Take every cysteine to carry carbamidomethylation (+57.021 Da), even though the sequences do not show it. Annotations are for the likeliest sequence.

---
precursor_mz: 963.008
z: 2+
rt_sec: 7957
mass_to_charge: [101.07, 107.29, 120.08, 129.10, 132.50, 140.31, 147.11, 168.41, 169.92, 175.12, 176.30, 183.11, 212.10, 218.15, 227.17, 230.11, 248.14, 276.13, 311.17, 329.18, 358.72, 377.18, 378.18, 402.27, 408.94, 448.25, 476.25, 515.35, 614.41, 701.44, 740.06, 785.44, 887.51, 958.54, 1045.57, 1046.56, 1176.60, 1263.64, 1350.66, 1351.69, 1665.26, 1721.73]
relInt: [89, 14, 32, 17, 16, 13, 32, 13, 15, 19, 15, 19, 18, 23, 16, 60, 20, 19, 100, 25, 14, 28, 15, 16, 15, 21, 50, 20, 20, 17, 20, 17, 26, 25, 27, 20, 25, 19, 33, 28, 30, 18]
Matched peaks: 311.17 is b_3-H2O; 101.07 is Q immonium; 476.25 is b_4; 1350.66 is y_14; 147.11 is y_1; 120.08 is F immonium; 1045.57 is y_11; 887.51 is y_9; 958.54 is y_10; 1176.60 is y_12; 329.18 is b_3; 218.15 is y_2; 448.25 is a_4; 248.14 is internal-QF-CO; 515.35 is y_5; 614.41 is y_6; 183.11 is b_2-H2O; 1263.64 is y_13; 276.13 is internal-QF; 129.10 is y_1-H2O; 402.27 is y_4
Assignment: VTQFVSSMSASADVLALAK
Posterior probability: 0.99
Elemental formula: C84H141N21O28S; Theoretical neutral mass: 1923.9976 Da; Intensity explained: 61%; Bonds covered: 13 of 18; Observed mass: 1924.001 Da; Order not fixed by the main ion series: V1-Q3, S11-D13, A16-L17

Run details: organism=Homo sapiens. These are HCD spectra.